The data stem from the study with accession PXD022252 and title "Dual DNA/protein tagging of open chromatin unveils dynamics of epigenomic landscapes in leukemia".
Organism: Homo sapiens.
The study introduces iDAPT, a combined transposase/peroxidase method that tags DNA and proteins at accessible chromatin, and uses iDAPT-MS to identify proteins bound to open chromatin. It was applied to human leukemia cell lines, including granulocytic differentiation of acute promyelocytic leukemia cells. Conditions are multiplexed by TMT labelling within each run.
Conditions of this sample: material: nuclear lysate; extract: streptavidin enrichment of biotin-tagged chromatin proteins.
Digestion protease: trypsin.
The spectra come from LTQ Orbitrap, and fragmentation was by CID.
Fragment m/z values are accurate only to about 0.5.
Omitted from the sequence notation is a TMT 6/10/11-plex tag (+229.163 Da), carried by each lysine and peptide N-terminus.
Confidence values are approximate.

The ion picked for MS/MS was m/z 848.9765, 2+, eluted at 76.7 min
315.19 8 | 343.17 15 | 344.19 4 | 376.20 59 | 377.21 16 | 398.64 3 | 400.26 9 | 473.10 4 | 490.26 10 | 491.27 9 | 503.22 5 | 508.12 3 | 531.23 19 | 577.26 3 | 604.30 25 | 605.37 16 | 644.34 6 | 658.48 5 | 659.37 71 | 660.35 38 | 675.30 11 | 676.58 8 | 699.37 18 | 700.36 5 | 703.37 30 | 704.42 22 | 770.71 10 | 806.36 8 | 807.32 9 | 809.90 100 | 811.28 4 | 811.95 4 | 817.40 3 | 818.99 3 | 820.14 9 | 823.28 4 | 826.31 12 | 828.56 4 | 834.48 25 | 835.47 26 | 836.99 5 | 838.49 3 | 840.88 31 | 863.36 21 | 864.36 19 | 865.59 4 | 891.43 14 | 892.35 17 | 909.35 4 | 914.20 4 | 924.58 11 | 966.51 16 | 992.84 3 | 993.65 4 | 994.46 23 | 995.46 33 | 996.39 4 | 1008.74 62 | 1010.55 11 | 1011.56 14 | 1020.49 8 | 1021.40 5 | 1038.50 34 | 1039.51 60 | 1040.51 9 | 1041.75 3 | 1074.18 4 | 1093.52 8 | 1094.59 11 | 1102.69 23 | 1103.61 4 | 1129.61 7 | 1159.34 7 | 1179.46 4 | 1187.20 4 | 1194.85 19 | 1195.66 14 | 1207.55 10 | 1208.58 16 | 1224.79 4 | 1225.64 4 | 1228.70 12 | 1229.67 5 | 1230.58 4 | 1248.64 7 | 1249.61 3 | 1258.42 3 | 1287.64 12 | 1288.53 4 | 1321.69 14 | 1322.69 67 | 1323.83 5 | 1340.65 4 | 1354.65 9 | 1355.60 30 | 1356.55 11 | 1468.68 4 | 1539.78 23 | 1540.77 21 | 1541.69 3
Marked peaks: y1 +K at 376.20; y2 +D at 491.27; y4 +PA at 659.37; y5 +F at 806.36; y6 +G at 863.36; y7 +M at 994.46; y8 +V at 1093.52; y9 +N at 1207.55; y10 +F at 1354.65; b1 +I at 343.17; b2 +F at 490.26; b3 +N at 604.30; b4 +V at 703.37; b5 +M at 834.48; b6 +G at 891.43; b7 +F at 1038.50; b10 +PAD at 1321.69; b5-NH3 at 817.40; b7-H2O at 1020.49; a1 at 315.19; a4 at 675.30; a7 at 1010.55; precursor-NH3 2+ at 840.88; y1 13C at 377.21; y4 13C at 660.35
Top hit: IFNVMGFPADK, probability 99%
Molecular formula: C74[13C]8H127N15[15N]2O19S; Calculated mass: 1695.9424 Da; Share of listed intensity explained: 35%; Backbone bonds with an ion: 9 of 10; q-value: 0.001; Species: Homo sapiens; Observed mass: 1695.938 Da; Order not fixed by the main ion series: P8-A9